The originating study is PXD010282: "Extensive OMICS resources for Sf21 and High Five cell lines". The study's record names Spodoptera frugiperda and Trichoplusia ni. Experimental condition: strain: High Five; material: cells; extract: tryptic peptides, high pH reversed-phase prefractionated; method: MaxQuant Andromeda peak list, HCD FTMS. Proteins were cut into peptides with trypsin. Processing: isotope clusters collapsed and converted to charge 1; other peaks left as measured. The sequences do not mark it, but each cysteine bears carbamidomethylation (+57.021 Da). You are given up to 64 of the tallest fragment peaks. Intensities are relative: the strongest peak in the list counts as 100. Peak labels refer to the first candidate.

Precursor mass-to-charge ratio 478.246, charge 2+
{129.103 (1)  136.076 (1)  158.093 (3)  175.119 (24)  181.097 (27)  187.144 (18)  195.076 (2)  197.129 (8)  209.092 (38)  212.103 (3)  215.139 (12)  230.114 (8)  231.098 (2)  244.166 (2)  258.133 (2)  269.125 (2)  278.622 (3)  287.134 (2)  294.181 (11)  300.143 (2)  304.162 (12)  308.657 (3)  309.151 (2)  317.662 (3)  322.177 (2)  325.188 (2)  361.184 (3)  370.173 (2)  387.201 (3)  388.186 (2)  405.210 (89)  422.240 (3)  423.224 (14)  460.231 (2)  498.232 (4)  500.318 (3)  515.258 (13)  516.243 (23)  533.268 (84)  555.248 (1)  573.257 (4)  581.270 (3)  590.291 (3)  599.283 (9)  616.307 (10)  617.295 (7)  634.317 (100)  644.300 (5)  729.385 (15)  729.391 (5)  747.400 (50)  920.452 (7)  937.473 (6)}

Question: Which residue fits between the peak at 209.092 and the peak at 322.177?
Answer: The observed gap, 113.085, agrees with the residue mass of leucine or isoleucine (L/I), 113.084.

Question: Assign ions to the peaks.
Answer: 175.119 [y1 +R] | 304.162 [y2 +E] | 405.210 [y3 +T] | 533.268 [y4 +Q] | 634.317 [y5 +T] | 317.662 [y5²⁺] | 747.400 [y6 +L] | 209.092 [b2 +[-17.0265]-QP] | 322.177 [b3 +L] | 423.224 [b4 +T] | 158.093 [y1-NH3] | 287.134 [y2-NH3] | 387.201 [y3-H2O] | 388.186 [y3-NH3] | 515.258 [y4-H2O] | 516.243 [y4-NH3] | 258.133 [y4-H2O²⁺] | 616.307 [y5-H2O] | 617.295 [y5-NH3] | 308.657 [y5-H2O²⁺] | 309.151 [y5-NH3²⁺] | 729.391 [y6-H2O] | 181.097 [a2] | 294.181 [a3] | 187.144 [int. LT-CO] | 197.129 [int. LT-H2O] | 212.103 [int. TQ-H2O] | 215.139 [int. LT] | 230.114 [int. TQ] | 231.098 [int. TE]

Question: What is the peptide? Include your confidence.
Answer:
1. [-17.0265]-QPLTQTER [0.99]